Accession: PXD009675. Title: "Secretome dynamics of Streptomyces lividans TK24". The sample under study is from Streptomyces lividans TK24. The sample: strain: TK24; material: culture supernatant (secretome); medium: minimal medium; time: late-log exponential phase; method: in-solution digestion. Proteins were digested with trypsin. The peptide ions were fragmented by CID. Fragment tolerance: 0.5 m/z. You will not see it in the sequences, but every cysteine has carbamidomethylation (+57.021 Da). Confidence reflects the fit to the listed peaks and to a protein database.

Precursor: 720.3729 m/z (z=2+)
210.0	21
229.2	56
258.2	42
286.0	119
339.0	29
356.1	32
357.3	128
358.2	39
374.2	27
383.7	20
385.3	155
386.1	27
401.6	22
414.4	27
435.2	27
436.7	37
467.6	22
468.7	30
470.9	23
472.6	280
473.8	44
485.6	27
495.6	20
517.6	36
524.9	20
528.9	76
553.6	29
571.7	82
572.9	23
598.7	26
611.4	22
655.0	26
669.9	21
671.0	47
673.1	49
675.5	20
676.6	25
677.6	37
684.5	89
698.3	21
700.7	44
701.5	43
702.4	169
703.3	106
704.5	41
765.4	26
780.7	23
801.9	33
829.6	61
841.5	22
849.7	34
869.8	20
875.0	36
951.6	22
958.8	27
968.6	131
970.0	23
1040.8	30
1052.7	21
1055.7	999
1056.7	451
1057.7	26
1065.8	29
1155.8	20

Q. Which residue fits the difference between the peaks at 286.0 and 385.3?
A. The match is valine (V): gap 99.3, residue mass 99.1.

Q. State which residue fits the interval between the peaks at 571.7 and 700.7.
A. The residue matching the gap of 129.0 is glutamate (E), residue mass 129.0.

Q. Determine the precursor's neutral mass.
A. The m/z less the proton mass (1.00728), all multiplied by 2, is 1438.731 Da.

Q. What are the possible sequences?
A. VGEVPEEEVPLSR
Confidence: 0.99
Other contenders: n/a

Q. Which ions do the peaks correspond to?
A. a3 at 258.2; b3 at 286.0; a4 or y3-H2O at 357.3; b4 at 385.3; y4 at 472.6; y5-H2O at 553.6; y5 at 571.7; y5 13C at 572.9; b6 at 611.4; y6 at 700.7; y7 at 829.6; y8 at 958.8; b9 at 968.6; y9 at 1055.7; y9 13C at 1056.7; b10 at 1065.8